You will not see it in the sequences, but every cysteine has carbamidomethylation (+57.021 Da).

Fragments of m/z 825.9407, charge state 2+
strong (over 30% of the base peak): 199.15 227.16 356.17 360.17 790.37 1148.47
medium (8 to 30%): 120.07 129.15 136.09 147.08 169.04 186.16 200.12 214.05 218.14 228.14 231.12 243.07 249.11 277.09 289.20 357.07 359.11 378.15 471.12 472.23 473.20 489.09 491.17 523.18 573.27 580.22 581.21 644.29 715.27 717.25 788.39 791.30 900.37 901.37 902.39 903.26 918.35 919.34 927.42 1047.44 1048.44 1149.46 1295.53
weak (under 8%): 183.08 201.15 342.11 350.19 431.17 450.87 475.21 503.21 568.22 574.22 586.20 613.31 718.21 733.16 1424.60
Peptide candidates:
  LIEFTEQPLGYAAAK: 99%
Modified residues: none; Elemental formula: C77H119N17O23; Monoisotopic mass: 1649.8665 Da; Precursor mass error: +0.2 ppm; Share of listed intensity explained: 66%; Cleavages seen: 12 of 14; Precursor neutral mass: 1649.867 Da; Order not shown by the fragments: P8-L9
Interpreted peaks: 120.07 [imm. F], 136.09 [imm. Y], 147.08 [y1+], 199.15 [a2+], 218.14 [y2+], 227.16 [b2+], 289.20 [y3+], 342.11 [y4-H2O+], 356.17 [b3+], 357.07 [b3+ 13C], 360.17 [y4+], 475.21 [a4+], 503.21 [b4+], 523.18 [y5+], 580.22 [y6+], 581.21 [y6+ 13C], 586.20 [b5-H2O+], 715.27 [b6-H2O+], 790.37 [y8+], 791.30 [y8+ 13C], 901.37 [y9-NH3+], 902.39 [y9-NH3+ 13C], 918.35 [y9+], 919.34 [y9+ 13C], 1047.44 [y10+], 1048.44 [y10+ 13C], 1148.47 [y11+], 1149.46 [y11+ 13C], 1295.53 [y12+], 1424.60 [y13+]

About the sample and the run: Species in the dataset: Drosophila melanogaster and Homo sapiens. Sample details: strain: S2. Protease used: trypsin. Acquisition instrument: Orbitrap Fusion. Fragment tolerance: 0.5 m/z.